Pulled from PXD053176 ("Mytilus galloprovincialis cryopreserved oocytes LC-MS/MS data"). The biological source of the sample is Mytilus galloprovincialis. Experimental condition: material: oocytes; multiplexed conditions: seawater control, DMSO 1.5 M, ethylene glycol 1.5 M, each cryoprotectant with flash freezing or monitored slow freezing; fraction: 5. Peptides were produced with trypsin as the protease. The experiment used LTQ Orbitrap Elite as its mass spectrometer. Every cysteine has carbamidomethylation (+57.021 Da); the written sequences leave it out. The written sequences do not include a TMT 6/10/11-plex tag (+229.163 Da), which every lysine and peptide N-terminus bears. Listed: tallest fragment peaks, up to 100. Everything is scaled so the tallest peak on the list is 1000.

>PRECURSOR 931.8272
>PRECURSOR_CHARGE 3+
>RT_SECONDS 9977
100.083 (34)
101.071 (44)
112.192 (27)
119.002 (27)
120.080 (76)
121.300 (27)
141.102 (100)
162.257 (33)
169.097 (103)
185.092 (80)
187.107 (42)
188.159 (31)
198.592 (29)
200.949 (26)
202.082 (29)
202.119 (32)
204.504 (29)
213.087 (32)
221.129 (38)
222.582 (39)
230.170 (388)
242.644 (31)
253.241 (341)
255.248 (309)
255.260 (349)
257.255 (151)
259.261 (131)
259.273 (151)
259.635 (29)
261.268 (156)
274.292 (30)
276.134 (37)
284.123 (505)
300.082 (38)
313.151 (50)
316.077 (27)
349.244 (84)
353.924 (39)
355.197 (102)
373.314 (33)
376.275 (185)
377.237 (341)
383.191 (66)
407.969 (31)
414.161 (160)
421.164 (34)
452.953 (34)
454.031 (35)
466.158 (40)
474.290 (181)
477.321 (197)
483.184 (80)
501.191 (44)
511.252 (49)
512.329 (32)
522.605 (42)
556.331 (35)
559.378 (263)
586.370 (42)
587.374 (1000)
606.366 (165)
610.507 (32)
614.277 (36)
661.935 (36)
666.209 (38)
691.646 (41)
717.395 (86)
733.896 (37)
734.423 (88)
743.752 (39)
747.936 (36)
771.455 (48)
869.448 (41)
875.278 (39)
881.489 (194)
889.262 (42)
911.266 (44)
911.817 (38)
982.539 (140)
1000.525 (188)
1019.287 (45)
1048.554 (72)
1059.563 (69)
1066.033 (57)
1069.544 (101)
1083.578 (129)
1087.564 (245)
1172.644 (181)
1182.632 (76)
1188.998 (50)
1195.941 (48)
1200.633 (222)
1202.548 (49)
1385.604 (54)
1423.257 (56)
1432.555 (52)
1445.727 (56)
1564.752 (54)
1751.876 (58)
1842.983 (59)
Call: FPIPSNDSLPADVQTTFQETK - 99%
Molecular formula: C120[13C]8H199N27[15N]2O40
Precursor mass error: -1.4 ppm
Matched intensity: 60%
Backbone bonds with an ion: 14 of 20
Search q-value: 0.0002
Source protein: Carboxymuconolactone decarboxylase-like domain-containing protein (MGAL_10B070624, A0A8B6BZB6)
Residues: 45-65
Observed mass: 2792.460 Da
Stretches of unproven order: P4-S5, N6-D7, P10-Q14
Annotation:
mz,ion
101.071,Imm-Q
120.080,Imm-F
141.102,int PA-CO
169.097,int PA
185.092,int PS
202.082,int SN
230.170,tag ion
276.134,int FQ
284.123,int PAD
349.244,a(1)
376.275,y(1)
377.237,b(1)
383.191,int PADV
414.161,int PSND
474.290,b(2)
477.321,y(2)
501.191,int PSNDS
511.252,int PADVQ
559.378,a(3)
587.374,b(3)
606.366,y(3)
614.277,int PSNDSL
717.395,y(4)-NH3
734.423,y(4)
771.455,b(5)
881.489,y(5)
982.539,y(6)
1000.525,b(7)
1059.563,a(8)
1069.544,b(8)-H2O
1083.578,y(7)
1087.564,b(8)
1172.644,a(9)
1182.632,b(9)-H2O
1200.633,b(9)